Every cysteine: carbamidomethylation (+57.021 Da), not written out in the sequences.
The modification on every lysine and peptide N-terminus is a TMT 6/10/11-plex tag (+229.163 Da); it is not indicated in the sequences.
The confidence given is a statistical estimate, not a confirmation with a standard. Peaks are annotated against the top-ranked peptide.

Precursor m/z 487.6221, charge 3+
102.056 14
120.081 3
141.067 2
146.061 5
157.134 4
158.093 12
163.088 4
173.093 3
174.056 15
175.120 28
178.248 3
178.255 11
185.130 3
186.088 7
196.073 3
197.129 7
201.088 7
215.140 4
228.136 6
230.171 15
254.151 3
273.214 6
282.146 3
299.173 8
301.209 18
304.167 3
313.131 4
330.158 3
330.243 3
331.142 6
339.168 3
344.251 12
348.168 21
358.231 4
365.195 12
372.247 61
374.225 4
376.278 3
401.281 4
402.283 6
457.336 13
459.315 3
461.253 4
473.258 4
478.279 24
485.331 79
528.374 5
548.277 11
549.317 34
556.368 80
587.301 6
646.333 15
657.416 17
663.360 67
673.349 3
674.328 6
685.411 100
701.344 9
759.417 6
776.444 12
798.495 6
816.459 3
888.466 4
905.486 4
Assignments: y1 (175.120) | y2 (365.195) | y3 (478.279) | y4 (549.317) | y5 (663.360) | y6 (776.444) | y7 (905.486) | b1 (301.209) | b2 (372.247) | b3 (485.331) | b4 (556.368) | b5 (685.411) | b6 (798.495) | y1-NH3 (158.093) | y2-NH3 (348.168) | y3-NH3 (461.253) | y5-NH3 (646.333) | y6-NH3 (759.417) | y7-NH3 (888.466) | a1 (273.214) | a2 (344.251) | a3 (457.336) | a4 (528.374) | a5 (657.416) | internal AI-CO (157.134) | internal AE-CO (173.093) | internal AI (185.130) | internal NA (186.088) | internal AE (201.088) | internal IN (228.136) | internal INA (299.173) | internal LW(+3.99) (304.167) | imm E (102.056) | intact tag (230.171)
First choice: AAIAEINALW(+3.99)R, probability 90%
Modified residues: oxidation to kynurenine on W10 | Elemental formula: C63[13C]4H110N17[15N]O18 | Error: +6.5 ppm | Backbone bonds with an ion: 10 of 10 | Source protein: tRNA uridine 5-carboxymethylaminomethyl modification enzyme MnmG (mnmG, B8G0L2) | Taxon: Desulfitobacterium hafniense

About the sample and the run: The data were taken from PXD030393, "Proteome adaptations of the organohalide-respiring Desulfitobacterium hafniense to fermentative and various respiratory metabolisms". The sample comes from Desulfitobacterium hafniense DCB-2. Recorded for this sample: strain: DCB-2; material: cells; extract: OFF-Gel peptide fraction; fraction: 07. Peptides were produced with trypsin as the protease. The mass spectrometer used was Orbitrap Fusion Lumos, with HCD as the fragmentation method.